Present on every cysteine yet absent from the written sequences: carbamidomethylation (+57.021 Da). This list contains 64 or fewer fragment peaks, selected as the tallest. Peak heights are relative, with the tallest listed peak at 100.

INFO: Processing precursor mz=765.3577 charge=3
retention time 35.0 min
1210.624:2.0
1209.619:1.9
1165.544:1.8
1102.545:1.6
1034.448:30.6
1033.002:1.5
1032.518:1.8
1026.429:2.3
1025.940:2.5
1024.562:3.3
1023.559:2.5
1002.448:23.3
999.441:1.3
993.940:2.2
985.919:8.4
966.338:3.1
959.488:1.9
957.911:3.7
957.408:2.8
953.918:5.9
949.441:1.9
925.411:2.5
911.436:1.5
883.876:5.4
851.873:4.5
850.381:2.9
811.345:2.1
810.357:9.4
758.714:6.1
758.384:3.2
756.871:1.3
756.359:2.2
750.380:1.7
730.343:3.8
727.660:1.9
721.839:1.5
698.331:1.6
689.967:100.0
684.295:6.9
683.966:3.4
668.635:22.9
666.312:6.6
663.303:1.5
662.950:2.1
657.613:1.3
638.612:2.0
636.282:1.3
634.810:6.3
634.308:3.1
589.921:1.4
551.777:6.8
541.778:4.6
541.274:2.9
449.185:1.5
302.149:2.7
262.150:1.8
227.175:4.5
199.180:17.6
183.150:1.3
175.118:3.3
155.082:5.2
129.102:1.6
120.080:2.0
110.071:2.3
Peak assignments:
mz,ion
175.118,y1 +R
698.331,y7
1102.545,y10 +FTR
551.777,y10 2+
666.312,y13 2+ +GGD
730.343,y14 2+ +Q
810.357,y15 2+ +C
883.876,y16 2+ +M(ox)
957.408,y17 2+ +F
985.919,y18 2+ +G
657.613,y18 3+
1034.448,y19 2+ +P
689.967,y19 3+
727.660,y20 3+ +I
227.175,b2 +II
851.873,y16-CH4SO 2+
925.411,y17-CH4SO 2+
953.918,y18-CH4SO 2+
1025.940,y19-NH3 2+
1002.448,b9-H2O
199.180,a2
302.149,int PGF
449.185,int PGFM(ox)
110.071,immonium H
120.080,immonium F
957.911,y17 2+ 13C
Candidates:
* IIPGFM(ox)CQGGDFTRHNGTGGR (99%)
Elemental formula: C96H148N32O30S2
Calculated monoisotopic mass: 2293.0481 Da
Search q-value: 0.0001
Source protein: Peptidyl-prolyl cis-trans isomerase A (Ppia, P17742)
Organism: Mus musculus

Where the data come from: Species listed for the study: Homo sapiens and Mus musculus. Sample conditions: strain: C57BL/6; material: cerebellum; genotype: wild type; extract: whole tissue lysate (8 M urea); method: Orbitrap Exploris 480. Digestion enzyme: trypsin. The peptide ions were fragmented by HCD.